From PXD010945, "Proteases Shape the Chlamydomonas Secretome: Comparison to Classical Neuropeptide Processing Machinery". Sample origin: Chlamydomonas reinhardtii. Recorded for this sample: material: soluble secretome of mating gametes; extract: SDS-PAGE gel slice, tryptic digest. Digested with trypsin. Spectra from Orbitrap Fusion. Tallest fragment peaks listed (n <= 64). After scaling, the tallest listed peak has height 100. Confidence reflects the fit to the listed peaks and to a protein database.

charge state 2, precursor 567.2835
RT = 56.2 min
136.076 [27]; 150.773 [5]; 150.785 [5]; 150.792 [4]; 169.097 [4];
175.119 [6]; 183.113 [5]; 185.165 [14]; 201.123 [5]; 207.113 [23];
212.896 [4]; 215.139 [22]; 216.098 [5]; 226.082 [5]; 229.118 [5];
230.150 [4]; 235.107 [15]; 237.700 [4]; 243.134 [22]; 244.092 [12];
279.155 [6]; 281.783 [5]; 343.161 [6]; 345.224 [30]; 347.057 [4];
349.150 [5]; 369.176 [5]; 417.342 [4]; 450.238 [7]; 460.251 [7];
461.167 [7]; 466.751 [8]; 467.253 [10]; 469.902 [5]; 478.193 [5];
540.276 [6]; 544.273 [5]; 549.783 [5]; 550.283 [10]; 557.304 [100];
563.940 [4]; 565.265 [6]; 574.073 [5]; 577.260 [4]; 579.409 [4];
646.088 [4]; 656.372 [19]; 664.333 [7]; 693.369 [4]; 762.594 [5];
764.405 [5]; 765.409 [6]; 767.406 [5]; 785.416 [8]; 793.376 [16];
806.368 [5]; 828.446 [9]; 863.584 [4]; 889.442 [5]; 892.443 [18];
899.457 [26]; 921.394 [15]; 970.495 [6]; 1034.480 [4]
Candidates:
  YANEVPDLGR [99%]
Modified residues: none
Formula: C49H76N14O17
Mass error: +1.0 ppm
Explained intensity: 54%
Bonds covered: 8 of 9
Protein match: tRNA (guanine(26)-N(2))-dimethyltransferase (CHLRE_10g422000v5, A0A2K3D992)
Protein positions: 114-123
Measured neutral mass: 1132.552 Da
Order not shown by the fragments: L8-G9
Fragment annotation: y1 +R 175.119 | y3 +LG 345.224 | y4 +D 460.251 | y5 +P 557.304 | y5^2+ 279.155 | y6 +V 656.372 | y7 +E 785.416 | y8 +N 899.457 | y9 +A 970.495 | b2 +YA 235.107 | b3 +N 349.150 | b4 +E 478.193 | b5 +V 577.260 | y5-NH3 540.276 | y7-H2O 767.406 | b4-NH3 461.167 | a2 207.113 | internal EV-CO 201.123 | internal NE-CO 216.098 | internal NE-H2O 226.082 | internal EV 229.118 | internal NE 244.092 | internal NEV 343.161 | imm Y 136.076